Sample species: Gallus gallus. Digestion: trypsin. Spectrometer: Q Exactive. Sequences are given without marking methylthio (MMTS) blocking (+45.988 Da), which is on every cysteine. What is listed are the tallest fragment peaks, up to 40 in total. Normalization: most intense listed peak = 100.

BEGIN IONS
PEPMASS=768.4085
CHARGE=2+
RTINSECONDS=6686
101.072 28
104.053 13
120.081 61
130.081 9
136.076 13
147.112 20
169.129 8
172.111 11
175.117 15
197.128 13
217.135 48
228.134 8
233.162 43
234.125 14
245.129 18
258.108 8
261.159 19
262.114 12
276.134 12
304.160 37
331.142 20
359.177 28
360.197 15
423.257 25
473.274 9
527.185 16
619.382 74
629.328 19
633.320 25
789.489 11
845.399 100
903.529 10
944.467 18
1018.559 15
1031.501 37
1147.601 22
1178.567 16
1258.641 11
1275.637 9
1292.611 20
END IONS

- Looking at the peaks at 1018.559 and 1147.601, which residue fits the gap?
  The step is 129.042; glutamate (E) has residue mass 129.043 and matches it.

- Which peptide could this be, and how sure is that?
  #1 LFQEDNGLPVYLK - 0.99

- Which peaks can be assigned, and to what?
  y5 619.382 | immonium F 120.081 | a2 233.162 | immonium Q 101.072 | y3 423.257 | y10 1147.601 | y1 147.112 | b2 261.159 | y11-H2O++ 629.328 | y9 1018.559 | immonium Y 136.076 | y7 789.489 | y11-NH3 1258.641 | y8 903.529 | y11 1275.637 | internal LPVY 473.274
Further peaks fit a co-eluting peptide: MINFSVPDTIDER, charge 2, m/z 768.87; its peaks: y1 175.117 | b2 245.129 | y2 304.160 | b3 359.177 | y5 633.320 | y7 845.399 | y8 944.467 | y9 1031.501 | y10 1178.567 | y11 1292.611